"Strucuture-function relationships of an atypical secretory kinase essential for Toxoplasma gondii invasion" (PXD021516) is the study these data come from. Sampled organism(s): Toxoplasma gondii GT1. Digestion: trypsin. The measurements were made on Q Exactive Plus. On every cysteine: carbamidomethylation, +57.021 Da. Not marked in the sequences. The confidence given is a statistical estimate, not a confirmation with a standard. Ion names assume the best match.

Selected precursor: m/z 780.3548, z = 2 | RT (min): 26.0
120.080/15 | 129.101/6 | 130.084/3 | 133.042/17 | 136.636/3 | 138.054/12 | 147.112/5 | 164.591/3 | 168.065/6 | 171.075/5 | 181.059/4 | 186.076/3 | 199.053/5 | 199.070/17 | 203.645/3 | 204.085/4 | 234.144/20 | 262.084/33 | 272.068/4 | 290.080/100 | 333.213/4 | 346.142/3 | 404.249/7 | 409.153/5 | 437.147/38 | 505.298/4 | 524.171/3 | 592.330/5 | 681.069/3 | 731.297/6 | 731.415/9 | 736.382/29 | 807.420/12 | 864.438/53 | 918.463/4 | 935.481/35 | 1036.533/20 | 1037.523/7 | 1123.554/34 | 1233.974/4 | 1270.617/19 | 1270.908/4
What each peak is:
y1+	147.112
y2+	234.144
y3+	333.213
y4+	404.249
y5+	505.298
y6+	592.330
y8+	736.382
y9+	807.420
y10+	864.438
y11+	935.481
y12+	1036.533
y13+	1123.554
y14+	1270.617
b2+	290.080
b3+	437.147
y1-H2O+	129.101
y1-NH3+	130.084
y11-NH3+	918.463
b2-H2O+	272.068
a1+	133.042
a2+	262.084
a3+	409.153
imm. F	120.080
Call: CEFSTAGAGSSTAVSK
ID confidence: 0.99
Mods: only the fixed ones; Calculated monoisotopic mass: 1558.6933 Da; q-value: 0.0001; Protein match: SAG-related sequence SRS16B (TGGT1_320190, A0A125YJX4); Position in protein: 70-85; Order not fixed by the main ion series: C1-E2, G9-S10